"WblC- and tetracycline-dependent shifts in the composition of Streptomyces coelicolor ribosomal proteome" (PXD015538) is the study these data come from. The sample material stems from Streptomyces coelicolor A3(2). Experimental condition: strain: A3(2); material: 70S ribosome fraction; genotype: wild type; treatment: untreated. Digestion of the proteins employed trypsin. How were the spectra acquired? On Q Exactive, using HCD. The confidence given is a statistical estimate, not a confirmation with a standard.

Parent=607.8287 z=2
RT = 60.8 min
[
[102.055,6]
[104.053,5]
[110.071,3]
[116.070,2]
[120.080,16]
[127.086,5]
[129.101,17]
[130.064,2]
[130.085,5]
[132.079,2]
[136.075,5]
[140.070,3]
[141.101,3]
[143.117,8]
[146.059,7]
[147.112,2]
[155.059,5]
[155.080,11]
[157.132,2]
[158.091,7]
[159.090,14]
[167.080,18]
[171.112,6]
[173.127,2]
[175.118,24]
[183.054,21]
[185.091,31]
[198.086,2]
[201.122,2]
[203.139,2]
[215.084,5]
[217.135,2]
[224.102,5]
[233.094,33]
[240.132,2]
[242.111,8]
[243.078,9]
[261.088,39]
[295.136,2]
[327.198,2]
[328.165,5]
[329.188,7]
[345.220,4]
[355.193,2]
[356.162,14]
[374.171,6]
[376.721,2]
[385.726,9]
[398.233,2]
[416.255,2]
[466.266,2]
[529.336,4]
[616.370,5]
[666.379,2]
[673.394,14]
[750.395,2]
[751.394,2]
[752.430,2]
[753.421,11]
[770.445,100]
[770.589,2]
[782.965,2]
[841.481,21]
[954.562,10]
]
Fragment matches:
* 175.118 = y1
* 345.220 = y3
* 416.255 = y4
* 529.336 = y5
* 616.370 = y6
* 673.394 = y7
* 770.445 = y8
* 385.726 = y8^2+
* 841.481 = y9
* 954.562 = y10
* 261.088 = b2
* 374.171 = b3
* 158.091 = y1-NH3
* 752.430 = y8-H2O
* 753.421 = y8-NH3
* 376.721 = y8-H2O^2+
* 243.078 = b2-H2O
* 356.162 = b3-H2O
* 102.055 = a1
* 233.094 = a2
* 127.086 = PG-CO internal
* 143.117 = GL-CO internal
* 155.080 = PG internal
* 171.112 = GL internal
* 173.127 = SL-CO internal
* 201.122 = SL internal
* 224.102 = PGS-H2O internal
* 242.111 = PGS internal
* 355.193 = PGSL internal
* 104.053 = imm. M
Suggested sequence: EMLAPGSLAGLR (almost certain, 99%)
PTMs: none | Formula: C52H91N15O16S | Mass error: -5.0 ppm | Explained intensity: 66% | Cleavages seen: 9 of 11 | Organism: Streptomyces coelicolor | Measured neutral mass: 1213.643 Da